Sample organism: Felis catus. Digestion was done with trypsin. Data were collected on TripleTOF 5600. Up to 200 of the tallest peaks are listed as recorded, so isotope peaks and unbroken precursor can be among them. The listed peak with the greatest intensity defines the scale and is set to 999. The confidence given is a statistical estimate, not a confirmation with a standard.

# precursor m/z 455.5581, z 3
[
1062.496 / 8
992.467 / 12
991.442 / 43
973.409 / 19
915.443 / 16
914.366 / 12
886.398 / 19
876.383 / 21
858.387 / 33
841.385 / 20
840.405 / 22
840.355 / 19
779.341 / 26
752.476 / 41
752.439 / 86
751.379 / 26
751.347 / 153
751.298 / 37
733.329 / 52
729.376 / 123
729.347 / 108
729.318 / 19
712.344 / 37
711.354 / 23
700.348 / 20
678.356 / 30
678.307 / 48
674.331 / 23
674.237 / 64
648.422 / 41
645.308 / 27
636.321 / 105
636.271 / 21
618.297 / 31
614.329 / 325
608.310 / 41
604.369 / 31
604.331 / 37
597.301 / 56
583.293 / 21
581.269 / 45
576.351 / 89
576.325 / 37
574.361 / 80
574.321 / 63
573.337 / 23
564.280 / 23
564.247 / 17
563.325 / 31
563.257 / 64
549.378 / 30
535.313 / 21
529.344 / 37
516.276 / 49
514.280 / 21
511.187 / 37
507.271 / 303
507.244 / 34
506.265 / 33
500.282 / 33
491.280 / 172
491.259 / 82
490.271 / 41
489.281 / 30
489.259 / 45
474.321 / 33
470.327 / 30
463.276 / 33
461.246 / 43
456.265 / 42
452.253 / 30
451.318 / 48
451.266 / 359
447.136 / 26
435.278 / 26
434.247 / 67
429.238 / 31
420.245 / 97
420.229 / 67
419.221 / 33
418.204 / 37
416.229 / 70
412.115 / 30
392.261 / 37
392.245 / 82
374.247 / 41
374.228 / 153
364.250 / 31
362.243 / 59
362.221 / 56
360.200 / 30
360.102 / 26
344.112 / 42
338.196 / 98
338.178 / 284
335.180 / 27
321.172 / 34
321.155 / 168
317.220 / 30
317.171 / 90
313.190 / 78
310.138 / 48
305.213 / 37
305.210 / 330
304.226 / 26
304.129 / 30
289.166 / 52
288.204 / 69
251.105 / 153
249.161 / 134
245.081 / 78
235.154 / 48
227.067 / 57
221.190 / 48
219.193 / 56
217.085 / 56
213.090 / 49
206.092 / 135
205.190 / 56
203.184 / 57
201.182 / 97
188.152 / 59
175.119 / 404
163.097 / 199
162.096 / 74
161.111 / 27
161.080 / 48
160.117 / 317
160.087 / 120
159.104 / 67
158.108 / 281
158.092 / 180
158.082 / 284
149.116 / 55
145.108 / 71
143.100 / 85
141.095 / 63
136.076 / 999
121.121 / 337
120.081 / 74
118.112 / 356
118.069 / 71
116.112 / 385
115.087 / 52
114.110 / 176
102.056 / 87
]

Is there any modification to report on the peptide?
Yes, the following: an iTRAQ 8-plex tag on the N-terminus.

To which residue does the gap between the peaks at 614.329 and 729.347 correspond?
The separation is 115.018, consistent with aspartate (D) at residue mass 115.027.

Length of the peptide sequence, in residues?
The peptide is 8 residues long.

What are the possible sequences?
  (itraq8)-SDEDYLYR, 99%

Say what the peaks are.
- 102.06: Imm-E
- 114.11: tag reporter
- 116.11: tag reporter
- 118.11: tag reporter
- 121.12: tag reporter
- 136.08: Imm-Y
- 158.09: y(1)-NH3
- 161.08: y(2)-NH3^2
- 175.12: y(1)
- 305.21: tag ion
- 321.16: y(2)-NH3
- 338.18: y(2)
- 360.10: DED internal
- 364.25: a(1)
- 392.25: b(1)
- 434.25: y(3)-NH3
- 451.27: y(3)
- 489.26: b(2)-H2O
- 507.27: b(2)
- 597.30: y(4)-NH3
- 608.31: a(3)
- 614.33: y(4)
- 618.30: b(3)-H2O
- 636.32: b(3)
- 711.35: y(5)-H2O
- 729.35: y(5)
- 733.33: b(4)-H2O
- 751.35: b(4)
- 841.39: y(6)-NH3
- 858.39: y(6)
- 973.41: y(7)

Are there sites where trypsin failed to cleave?
No, none.

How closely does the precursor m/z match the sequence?
Calculation gives m/z 455.5594, hence an error of -2.8 ppm.